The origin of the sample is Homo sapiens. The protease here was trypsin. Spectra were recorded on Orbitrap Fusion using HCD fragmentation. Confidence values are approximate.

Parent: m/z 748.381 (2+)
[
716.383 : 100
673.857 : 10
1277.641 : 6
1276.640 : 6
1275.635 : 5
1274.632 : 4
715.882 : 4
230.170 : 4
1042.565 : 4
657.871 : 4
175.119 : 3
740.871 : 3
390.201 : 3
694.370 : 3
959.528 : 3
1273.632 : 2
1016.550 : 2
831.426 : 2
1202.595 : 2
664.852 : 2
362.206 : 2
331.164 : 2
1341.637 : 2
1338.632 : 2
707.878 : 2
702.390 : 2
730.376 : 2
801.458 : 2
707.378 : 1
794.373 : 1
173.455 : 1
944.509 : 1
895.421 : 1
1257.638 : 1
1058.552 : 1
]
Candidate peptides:
#1 [TMT6plex]-C[Carbamidomethyl]M[Oxidation]GTVTLNQAR [0.90]
Modifications: a TMT 6/10/11-plex tag on the N-terminus, carbamidomethylation on C1 and oxidation on M2
Calculated monoisotopic mass: 1494.7486 Da
Share of listed intensity explained: 68%
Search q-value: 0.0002
Protein's organism: Homo sapiens
Measured neutral mass: 1494.747 Da
Order not fixed by the main ion series: G3-T4, L7-A10
Annotation: 716.38 p-CH4SO^2, 230.17 tag ion, 1042.57 y10-CH4SO, 175.12 y1, 390.20 b1, 959.53 y9, 831.43 b6-CH4SO, 362.21 a1, 702.39 y6, 730.38 b5-CH4SO, 801.46 y7, 794.37 b5, 944.51 b7-CH4SO, 895.42 b6, 1257.64 b10-CH4SO, 1058.55 b8-CH4SO